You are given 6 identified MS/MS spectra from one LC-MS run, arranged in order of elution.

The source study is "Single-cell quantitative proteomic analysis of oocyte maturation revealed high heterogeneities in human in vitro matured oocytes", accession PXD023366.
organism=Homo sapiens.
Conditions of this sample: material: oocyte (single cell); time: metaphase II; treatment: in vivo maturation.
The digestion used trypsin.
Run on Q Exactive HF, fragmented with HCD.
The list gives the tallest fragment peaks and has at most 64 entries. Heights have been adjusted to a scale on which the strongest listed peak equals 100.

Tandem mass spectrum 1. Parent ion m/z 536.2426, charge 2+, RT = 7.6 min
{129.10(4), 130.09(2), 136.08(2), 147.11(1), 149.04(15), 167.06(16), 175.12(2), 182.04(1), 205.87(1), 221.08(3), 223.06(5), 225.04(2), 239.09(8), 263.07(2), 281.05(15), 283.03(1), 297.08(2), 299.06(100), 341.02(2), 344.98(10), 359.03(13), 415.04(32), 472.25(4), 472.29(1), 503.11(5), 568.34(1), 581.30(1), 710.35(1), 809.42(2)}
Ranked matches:
* DM[Oxidation]VEYKDR [fairly high, 90%]
Peak annotations: 136.08: imm(Y) | 175.12: y1 | 263.07: b2 | 581.30: y4 | 710.35: y5 | 809.42: y6

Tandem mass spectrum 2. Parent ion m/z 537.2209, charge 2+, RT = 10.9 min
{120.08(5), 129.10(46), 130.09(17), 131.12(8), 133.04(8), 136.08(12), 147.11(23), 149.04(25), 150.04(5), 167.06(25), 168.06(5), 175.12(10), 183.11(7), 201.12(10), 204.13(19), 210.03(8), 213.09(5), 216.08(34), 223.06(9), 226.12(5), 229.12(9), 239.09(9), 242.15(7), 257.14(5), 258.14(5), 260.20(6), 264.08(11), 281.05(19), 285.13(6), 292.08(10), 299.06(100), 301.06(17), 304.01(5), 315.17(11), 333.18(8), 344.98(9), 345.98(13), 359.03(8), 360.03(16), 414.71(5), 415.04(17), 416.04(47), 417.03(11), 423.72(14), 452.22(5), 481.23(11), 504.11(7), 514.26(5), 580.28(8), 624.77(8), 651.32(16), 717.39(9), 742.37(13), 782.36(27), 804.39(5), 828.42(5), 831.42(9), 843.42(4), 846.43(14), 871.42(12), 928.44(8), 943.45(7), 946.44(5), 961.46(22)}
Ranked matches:
* C[Carbamidomethyl]MMAQYNR [fairly high, 90%]
Peak annotations: 133.04: a1 | 136.08: imm(Y) | 175.12: y1 | 264.08: a2 | 292.08: b2 | 452.22: y3 | 580.28: y4 | 651.32: y5 | 782.36: y6

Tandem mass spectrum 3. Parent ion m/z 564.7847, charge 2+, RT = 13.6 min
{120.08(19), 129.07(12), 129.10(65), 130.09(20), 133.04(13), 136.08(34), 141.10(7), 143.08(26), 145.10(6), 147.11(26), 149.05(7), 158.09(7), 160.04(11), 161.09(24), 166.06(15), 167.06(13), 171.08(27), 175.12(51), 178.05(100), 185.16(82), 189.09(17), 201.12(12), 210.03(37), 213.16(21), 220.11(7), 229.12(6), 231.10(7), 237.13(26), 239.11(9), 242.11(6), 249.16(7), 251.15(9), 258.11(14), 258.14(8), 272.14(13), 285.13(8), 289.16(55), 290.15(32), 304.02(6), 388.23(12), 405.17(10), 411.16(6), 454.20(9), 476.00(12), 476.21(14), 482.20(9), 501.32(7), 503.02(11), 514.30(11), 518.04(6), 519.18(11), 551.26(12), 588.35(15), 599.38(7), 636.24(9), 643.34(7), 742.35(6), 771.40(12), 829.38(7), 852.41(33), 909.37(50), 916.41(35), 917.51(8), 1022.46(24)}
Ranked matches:
* VISSGYEM[Oxidation]VK [fairly high, 90%]
Peak annotations: 129.10: y1-H2O | 130.09: y1-NH3 | 136.08: imm(Y) | 147.11: y1 | 185.16: a2 | 213.16: b2 | 742.35: y6 | 829.38: y7 | 852.41: y8-CH4SO | 916.41: y8

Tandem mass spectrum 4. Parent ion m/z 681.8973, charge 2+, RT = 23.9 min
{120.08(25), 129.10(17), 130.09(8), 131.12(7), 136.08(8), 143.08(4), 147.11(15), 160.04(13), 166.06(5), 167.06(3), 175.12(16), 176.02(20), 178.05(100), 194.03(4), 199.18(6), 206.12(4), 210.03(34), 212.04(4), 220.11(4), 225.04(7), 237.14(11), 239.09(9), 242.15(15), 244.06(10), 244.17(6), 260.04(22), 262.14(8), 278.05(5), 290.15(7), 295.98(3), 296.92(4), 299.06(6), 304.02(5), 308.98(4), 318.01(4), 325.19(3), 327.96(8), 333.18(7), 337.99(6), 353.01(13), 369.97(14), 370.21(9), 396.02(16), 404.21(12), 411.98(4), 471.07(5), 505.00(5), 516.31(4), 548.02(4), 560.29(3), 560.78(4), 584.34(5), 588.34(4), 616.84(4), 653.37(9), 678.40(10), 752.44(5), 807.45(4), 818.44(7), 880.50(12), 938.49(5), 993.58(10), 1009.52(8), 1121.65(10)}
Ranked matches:
* LQQIQVHVLER [fairly high, 90%]
Peak annotations: 175.12: y1 | 242.15: b2 | 370.21: b3 | 516.31: y4 | 616.84: y10-NH3++ | 653.37: y5 | 752.44: y6 | 880.50: y7 | 993.58: y8 | 1121.65: y9

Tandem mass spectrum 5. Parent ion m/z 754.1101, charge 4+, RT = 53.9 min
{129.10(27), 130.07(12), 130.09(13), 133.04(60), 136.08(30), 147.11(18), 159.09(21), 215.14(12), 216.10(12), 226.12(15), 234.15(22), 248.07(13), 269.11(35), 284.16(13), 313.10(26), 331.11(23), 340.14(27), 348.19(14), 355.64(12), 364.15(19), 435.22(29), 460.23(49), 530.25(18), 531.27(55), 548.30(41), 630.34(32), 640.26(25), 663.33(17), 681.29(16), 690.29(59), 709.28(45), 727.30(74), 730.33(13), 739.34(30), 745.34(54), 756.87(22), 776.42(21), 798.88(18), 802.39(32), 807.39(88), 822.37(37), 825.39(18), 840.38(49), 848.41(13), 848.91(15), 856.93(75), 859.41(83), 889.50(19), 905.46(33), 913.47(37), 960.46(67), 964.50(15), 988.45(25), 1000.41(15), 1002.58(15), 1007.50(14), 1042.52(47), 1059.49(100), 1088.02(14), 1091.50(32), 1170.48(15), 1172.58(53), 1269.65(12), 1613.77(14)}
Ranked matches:
* MHAWNSIC[Carbamidomethyl]STLVTNENLHELDLSNSK [high, 99%]
Peak annotations: 129.10: y1-H2O | 130.09: y1-NH3 | 133.04: imm(C(cam)) | 147.11: y1 | 159.09: imm(W) | 215.14: int. TL | 216.10: int. TN | 234.15: y2 | 248.07: int. C[Carbamidomethyl]S | 269.11: b2 | 340.14: b3 | 348.19: y3 | 355.64: b6-NH3++ | 364.15: b6++ | 435.22: y4 | 548.30: y5 | 640.26: b5 | 663.33: y6 | 709.28: b6-H2O | 727.30: b6 | 756.87: y13++ | 776.42: y7 | 798.88: y14-NH3++ | 807.39: y14++ | 822.37: b7-H2O | 840.38: b7 | 848.41: y15-NH3++ | 848.91: y15-NH3++ 13C | 856.93: y15++ | 905.46: y8 | 913.47: y16++ | 1000.41: b8 | 1007.50: y18++ | 1042.52: y9 | 1170.48: b10-H2O | 1269.65: y11 | 1613.77: y14

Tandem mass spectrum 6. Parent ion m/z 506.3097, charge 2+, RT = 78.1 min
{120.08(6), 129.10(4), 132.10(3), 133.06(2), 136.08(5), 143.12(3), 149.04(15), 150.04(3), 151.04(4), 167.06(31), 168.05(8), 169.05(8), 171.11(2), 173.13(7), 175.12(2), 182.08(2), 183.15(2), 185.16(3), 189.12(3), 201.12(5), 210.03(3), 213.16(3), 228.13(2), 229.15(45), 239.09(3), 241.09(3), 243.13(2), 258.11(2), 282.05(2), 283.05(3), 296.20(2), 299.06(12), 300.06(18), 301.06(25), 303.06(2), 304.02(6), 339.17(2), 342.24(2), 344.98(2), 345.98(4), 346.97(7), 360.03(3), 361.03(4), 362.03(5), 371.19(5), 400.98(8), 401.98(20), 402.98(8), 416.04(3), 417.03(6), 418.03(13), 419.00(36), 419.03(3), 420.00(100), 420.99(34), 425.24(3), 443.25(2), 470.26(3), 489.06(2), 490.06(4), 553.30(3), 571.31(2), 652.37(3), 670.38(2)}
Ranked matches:
* TVLEQVLPI [fairly high, 90%]
Peak annotations: 132.10: y1 | 173.13: a2 | 201.12: b2 | 229.15: y2 | 296.20: b3-H2O | 342.24: y3 | 425.24: b4-H2O | 443.25: b4 | 553.30: b5-H2O | 571.31: b5 | 652.37: b6-H2O | 670.38: b6